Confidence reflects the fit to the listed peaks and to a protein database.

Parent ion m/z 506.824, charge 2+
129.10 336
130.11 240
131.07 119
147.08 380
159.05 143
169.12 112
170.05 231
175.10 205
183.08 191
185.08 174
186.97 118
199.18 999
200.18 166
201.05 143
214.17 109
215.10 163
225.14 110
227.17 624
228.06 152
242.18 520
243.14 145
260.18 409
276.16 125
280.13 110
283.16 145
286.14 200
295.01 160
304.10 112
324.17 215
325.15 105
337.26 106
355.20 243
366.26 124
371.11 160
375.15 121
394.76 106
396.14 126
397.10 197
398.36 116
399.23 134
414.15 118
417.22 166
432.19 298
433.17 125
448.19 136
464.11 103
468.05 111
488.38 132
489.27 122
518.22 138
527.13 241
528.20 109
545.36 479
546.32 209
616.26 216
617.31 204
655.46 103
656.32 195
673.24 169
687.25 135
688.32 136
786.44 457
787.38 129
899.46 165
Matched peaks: 199.18 (a(2)); 227.17 (b(2)); 545.36 (y(4)); 786.44 (y(6)); 147.08 (y(1)); 129.10 (y(1)-18); 432.19 (y(3)); 546.32 (y(4) 13C); 656.32 (y(5)-17); 673.24 (y(5)); 899.46 (y(7)); 787.38 (y(6) 13C); 337.26 (y(5)^2)
Interpretation: LIIQLDK(ac)K - high, 99%
Molecular formula: C47H85N11O13 | Monoisotopic mass: 1011.6328 Da | Organism: Rattus norvegicus | Order not shown by the fragments: D6-K7

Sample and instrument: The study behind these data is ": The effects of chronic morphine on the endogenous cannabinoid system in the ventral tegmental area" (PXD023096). The sample analysed here came from Rattus norvegicus. Experimental condition: strain: Sprague Dawley; material: ventral tegmental area tissue; extract: RIPA lysate, SDS-PAGE in-gel trypsin digest. Mass spectrometer: Orbitrap Fusion Lumos. Fragment tolerance: 0.5 m/z.